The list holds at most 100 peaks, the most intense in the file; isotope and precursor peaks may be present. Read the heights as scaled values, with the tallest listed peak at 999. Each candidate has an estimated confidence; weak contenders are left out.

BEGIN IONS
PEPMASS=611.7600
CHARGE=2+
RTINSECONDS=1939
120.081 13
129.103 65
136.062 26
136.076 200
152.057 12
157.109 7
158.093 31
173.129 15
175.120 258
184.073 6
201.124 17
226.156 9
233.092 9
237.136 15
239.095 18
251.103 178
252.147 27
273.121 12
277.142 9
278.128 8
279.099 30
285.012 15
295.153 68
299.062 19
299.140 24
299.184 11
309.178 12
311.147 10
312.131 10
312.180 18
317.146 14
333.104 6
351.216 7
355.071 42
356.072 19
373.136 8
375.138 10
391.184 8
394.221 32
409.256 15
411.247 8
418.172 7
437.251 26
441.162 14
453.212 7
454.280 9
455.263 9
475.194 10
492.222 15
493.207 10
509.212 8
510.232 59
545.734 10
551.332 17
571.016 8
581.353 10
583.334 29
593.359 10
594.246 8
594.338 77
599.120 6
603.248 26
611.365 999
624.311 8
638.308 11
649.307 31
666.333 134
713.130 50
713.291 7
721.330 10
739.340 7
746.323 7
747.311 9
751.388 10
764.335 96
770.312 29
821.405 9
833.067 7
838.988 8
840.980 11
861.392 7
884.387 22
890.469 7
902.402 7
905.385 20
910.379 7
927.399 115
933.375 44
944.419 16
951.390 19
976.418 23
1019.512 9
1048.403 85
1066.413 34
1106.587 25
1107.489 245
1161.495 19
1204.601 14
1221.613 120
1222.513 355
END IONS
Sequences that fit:
1. DYYDRGYDR 0.99
Modifications: none
Elemental formula: C53H71N15O19
Monoisotopic mass: 1221.5051 Da
Bond coverage: 8 of 8
Species: Homo sapiens
Observed mass: 1221.505 Da
Fragment ions: imm. Y at 136.076, y1-H2O at 157.109, y1-NH3 at 158.093, y1 at 175.120, a2 at 251.103, y2-NH3 at 273.121, b2 at 279.099, y6++ at 391.184, y3 at 453.212, y4-H2O at 492.222, y4-NH3 at 493.207, y4 at 510.232, y8-NH3++ at 545.734, prec-NH3++ at 603.248, y5-NH3 at 649.307, y5 at 666.333, b5 at 713.291, y6-NH3 at 764.335, b6 at 770.312, a7 at 905.385, y7-NH3 at 927.399, b7 at 933.375, y7 at 944.419, b8 at 1048.403, y8 at 1107.489, prec at 1222.513

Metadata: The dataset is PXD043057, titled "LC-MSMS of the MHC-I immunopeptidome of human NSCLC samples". Sample origin: Homo sapiens. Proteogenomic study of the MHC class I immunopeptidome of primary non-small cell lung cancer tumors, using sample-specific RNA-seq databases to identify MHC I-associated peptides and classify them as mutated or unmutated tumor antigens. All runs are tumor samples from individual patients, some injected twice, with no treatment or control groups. Sample conditions: material: lung tumor tissue; clinical group: non-small cell lung carcinoma; extract: MHC class I immunoprecipitation (W6/32), eluted peptides. The analysis was done without digesting the sample with a protease. Acquired on orbitrap.